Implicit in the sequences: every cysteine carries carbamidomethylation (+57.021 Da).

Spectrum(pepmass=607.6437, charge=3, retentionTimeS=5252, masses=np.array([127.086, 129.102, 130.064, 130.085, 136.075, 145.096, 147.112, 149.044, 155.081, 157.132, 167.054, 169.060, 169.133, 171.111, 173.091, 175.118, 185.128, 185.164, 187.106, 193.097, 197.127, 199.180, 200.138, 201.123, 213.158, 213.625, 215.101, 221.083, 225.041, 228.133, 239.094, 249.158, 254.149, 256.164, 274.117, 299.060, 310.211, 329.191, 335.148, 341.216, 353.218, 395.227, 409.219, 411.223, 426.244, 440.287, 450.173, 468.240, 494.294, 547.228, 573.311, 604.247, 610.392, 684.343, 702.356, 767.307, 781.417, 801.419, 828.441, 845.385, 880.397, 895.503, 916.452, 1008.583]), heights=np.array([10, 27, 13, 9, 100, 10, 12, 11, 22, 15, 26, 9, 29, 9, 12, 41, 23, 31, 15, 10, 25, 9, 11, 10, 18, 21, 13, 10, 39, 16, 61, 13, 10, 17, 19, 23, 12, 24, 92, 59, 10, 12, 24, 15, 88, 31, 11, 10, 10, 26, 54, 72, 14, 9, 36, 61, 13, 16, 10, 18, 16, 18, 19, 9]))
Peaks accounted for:
| m/z | ion |
|---|---|
| 175.118 | y1 +R |
| 335.148 | y2 +C |
| 450.173 | y3 +D |
| 547.228 | y4 +P |
| 274.117 | y4²⁺ |
| 604.247 | y5 +G |
| 767.307 | y6 +Y |
| 880.397 | y7 +L |
| 173.091 | b2 +AT |
| 828.441 | b9 |
| 155.081 | b2-H2O |
| 145.096 | a2 |
| 136.075 | immonium Y |
Possible identities: {"ATEGILSGVLLYGPDCR": "almost certain"}
Modified residues: only the fixed ones; Mass error: -2.5 ppm; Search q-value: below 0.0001; Source protein: Right handed beta helix domain-containing protein (NITMOv2_0314, A0A0K2G816); Organism: Nitrospira moscoviensis; Measured neutral mass: 1819.909 Da
Further peaks fit a co-eluting peptide: VIQVIGPVVDVEFPPGR (3+, m/z 607.68): b2 213.158, y3 329.191, b3 341.216, y4 426.244, b4 440.287, y5 573.311, b6 610.392, y6 702.356, y7 801.419, y8 916.452

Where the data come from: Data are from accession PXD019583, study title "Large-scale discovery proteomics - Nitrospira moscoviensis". The sample was sourced from Nitrospira moscoviensis. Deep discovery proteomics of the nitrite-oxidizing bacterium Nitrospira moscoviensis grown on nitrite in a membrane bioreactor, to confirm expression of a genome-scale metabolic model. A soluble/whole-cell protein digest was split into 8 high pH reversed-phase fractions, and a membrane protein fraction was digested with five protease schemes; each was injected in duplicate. Sample conditions: run type: fraction series; strain: M-1; genome: NZ_CP011801.1; material: cells; medium: NOB mineral salts medium with nitrite; setting: membrane bioreactor, steady state; extract: soluble protein fraction, high pH reversed-phase fractionated; fraction: high pH fraction 6. Proteins were cut into peptides with trypsin. Analysis was carried out on Q Exactive.